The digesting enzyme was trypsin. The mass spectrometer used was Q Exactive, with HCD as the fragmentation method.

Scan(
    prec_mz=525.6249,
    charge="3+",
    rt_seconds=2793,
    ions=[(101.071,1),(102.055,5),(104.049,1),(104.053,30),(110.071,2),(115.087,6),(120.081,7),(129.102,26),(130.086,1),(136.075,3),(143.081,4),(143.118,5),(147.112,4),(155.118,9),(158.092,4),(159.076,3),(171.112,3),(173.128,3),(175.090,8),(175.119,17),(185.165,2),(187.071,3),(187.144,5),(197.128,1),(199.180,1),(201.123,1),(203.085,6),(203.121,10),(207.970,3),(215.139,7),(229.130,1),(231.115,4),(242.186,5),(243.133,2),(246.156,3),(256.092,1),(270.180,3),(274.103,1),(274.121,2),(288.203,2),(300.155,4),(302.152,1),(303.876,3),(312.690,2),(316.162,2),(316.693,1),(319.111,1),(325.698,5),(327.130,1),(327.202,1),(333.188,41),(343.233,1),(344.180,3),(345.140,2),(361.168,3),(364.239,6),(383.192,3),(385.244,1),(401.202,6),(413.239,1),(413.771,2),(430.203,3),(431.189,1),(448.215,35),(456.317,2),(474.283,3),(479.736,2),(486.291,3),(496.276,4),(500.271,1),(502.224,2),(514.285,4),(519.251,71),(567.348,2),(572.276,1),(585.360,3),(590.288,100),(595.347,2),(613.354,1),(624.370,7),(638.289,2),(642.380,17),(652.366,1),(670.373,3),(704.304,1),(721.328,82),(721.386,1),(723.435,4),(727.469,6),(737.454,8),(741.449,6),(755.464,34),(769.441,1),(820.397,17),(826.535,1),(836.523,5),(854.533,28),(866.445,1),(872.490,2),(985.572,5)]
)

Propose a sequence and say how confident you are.
1) LKTIEGIVMAADSAR (0.98)

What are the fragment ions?
175.119 = y1, 246.156 = y2, 333.188 = y3, 448.215 = y4, 519.251 = y5, 590.288 = y6, 721.328 = y7, 361.168 = y7^2, 820.397 = y8, 242.186 = b2, 343.233 = b3, 456.317 = b4, 585.360 = b5, 642.380 = b6, 755.464 = b7, 854.533 = b8, 985.572 = b9, 158.092 = y1-NH3, 229.130 = y2-NH3, 316.162 = y3-NH3, 430.203 = y4-H2O, 431.189 = y4-NH3, 502.224 = y5-NH3, 572.276 = y6-H2O, 704.304 = y7-NH3, 567.348 = b5-H2O, 624.370 = b6-H2O, 312.690 = b6-H2O^2, 737.454 = b7-H2O, 836.523 = b8-H2O, 727.469 = a7, 826.535 = a8, 115.087 = AA-CO internal, 143.081 = AA internal, 143.118 = GI-CO internal, 159.076 = SA internal, 171.112 = GI internal, 175.090 = MA-CO internal, 187.071 = EG internal, 187.144 = TI-CO internal, 197.128 = TI-H2O internal, 203.085 = MA internal, 203.121 = VM-CO internal, 215.139 = TI internal, 231.115 = VM internal, 243.133 = IE internal, 256.092 = ADS-H2O internal, 270.180 = GIV internal, 274.103 = ADS internal, 274.121 = MAA internal, 300.155 = IEG internal, 302.152 = VMA internal, 344.180 = TIE internal, 345.140 = AADS internal, 401.202 = TIEG internal, 413.239 = IEGI internal, 102.055 = immonium E, 104.053 = immonium M